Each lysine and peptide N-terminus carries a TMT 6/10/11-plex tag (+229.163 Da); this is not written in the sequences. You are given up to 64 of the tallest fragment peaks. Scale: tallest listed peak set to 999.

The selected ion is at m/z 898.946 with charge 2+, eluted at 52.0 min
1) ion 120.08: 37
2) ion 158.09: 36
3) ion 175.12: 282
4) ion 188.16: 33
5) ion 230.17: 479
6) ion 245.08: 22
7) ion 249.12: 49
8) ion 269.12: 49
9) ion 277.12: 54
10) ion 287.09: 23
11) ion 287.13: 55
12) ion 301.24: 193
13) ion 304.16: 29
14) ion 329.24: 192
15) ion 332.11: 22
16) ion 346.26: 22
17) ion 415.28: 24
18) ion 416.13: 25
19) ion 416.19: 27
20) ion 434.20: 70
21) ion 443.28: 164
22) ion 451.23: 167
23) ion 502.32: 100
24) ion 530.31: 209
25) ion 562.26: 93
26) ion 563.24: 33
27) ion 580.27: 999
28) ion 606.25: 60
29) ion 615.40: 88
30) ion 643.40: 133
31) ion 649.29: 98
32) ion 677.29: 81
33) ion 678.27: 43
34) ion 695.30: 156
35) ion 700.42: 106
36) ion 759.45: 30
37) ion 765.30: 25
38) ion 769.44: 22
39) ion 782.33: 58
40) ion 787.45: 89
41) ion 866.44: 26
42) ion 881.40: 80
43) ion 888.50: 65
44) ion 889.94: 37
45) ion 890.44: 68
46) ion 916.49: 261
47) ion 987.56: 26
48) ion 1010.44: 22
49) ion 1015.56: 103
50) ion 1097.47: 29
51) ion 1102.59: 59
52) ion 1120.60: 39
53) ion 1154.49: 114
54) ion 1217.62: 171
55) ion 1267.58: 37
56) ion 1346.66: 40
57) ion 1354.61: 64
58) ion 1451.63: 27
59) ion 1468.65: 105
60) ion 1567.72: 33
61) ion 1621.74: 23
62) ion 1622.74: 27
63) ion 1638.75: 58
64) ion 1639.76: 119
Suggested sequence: VNSLGSEVSDEFER [99%]
PTMs: only the fixed ones
Molecular formula: C73[13C]4H122N19[15N]O29
Intensity explained: 89%
Bonds covered: 13 of 13
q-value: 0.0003
Protein match: Trifunctional enzyme subunit alpha, mitochondrial (Mtpalpha, Q9V397)
Protein's organism: Drosophila melanogaster
Precursor neutral mass: 1795.877 Da
Marked peaks: 120.08: F immonium; 158.09: y1-NH3; 175.12: y1; 230.17: intact tag; 245.08: DE internal; 249.12: EF-CO internal; 277.12: EF internal; 287.13: y2-NH3; 301.24: a1; 304.16: y2; 329.24: b1; 332.11: SDE internal; 415.28: a2; 434.20: y3-NH3; 443.28: b2; 451.23: y3; 502.32: a3; 530.31: b3; 562.26: y4-H2O; 563.24: y4-NH3; 580.27: y4; 615.40: a4; 643.40: b4; 677.29: y5-H2O; 678.27: y5-NH3; 695.30: y5; 700.42: b5; 759.45: a6; 765.30: y6-NH3; 769.44: b6-H2O; 782.33: y6; 787.45: b6; 881.40: y7; 888.50: a7; 889.94: p-H2O^2; 890.44: p-NH3^2; 916.49: b7; 987.56: a8; 1010.44: y8; 1015.56: b8; 1097.47: y9; 1102.59: b9; 1154.49: y10; 1217.62: b10; 1267.58: y11; 1346.66: b11; 1354.61: y12; 1451.63: y13-NH3; 1468.65: y13

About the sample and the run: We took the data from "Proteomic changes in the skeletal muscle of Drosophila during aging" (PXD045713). Sample: Drosophila melanogaster. Recorded for this sample: run type: fraction series; strain: w1118; material: thorax (skeletal muscle), male; mixed conditions: age 1 week and 8 weeks; fraction: 3. Proteolysis was carried out with trypsin. The fragmentation method was HCD, and the measurements were made on Orbitrap Fusion.